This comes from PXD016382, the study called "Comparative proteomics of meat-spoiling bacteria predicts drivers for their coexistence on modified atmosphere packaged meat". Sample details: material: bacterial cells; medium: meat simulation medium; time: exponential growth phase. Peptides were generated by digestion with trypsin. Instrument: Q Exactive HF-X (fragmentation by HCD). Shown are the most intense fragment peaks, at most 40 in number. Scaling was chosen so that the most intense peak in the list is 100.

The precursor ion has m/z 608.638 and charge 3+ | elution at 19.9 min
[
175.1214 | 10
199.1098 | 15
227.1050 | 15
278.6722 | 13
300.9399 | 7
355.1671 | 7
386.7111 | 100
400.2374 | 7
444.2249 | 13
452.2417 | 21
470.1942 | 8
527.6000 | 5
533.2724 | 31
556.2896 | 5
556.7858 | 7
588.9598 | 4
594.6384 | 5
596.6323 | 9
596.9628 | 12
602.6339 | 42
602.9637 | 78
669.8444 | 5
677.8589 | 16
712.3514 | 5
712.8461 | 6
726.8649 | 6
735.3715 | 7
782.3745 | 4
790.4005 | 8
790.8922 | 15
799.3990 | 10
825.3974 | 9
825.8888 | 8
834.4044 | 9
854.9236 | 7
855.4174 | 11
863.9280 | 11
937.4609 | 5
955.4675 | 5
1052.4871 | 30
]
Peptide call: PEQNSRPQN(+0.98)SERPQR 95%
Calculated monoisotopic mass: 1822.8670 Da
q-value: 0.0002
Measured neutral mass: 1822.892 Da
Residues the ladder does not order: N4-R6, P7-Q8, S10-E11, P13-Q14
Peak annotations:
[
175.1214 | 10 = y1
199.1098 | 15 = a2
227.1050 | 15 = b2
278.6722 | 13 = y4++
300.9399 | 7 = none
355.1671 | 7 = b3
386.7111 | 100 = y6++
400.2374 | 7 = y3
444.2249 | 13 = y7++
452.2417 | 21 = none
470.1942 | 8 = none
527.6000 | 5 = none
533.2724 | 31 = y13+++
556.2896 | 5 = none
556.7858 | 7 = y9++
588.9598 | 4 = none
594.6384 | 5 = none
596.6323 | 9 = none
596.9628 | 12 = none
602.6339 | 42 = parent-H2O+++
602.9637 | 78 = parent-NH3+++
669.8444 | 5 = y11-NH3++
677.8589 | 16 = none
712.3514 | 5 = b6
712.8461 | 6 = b12++
726.8649 | 6 = y12-NH3++
735.3715 | 7 = y12++
782.3745 | 4 = none
790.4005 | 8 = y13-H2O++
790.8922 | 15 = y13-NH3++
799.3990 | 10 = y13++
825.3974 | 9 = b14++
825.8888 | 8 = none
834.4044 | 9 = none
854.9236 | 7 = y14-H2O++
855.4174 | 11 = y14-NH3++
863.9280 | 11 = y14++
937.4609 | 5 = b8
955.4675 | 5 = none
1052.4871 | 30 = b9
]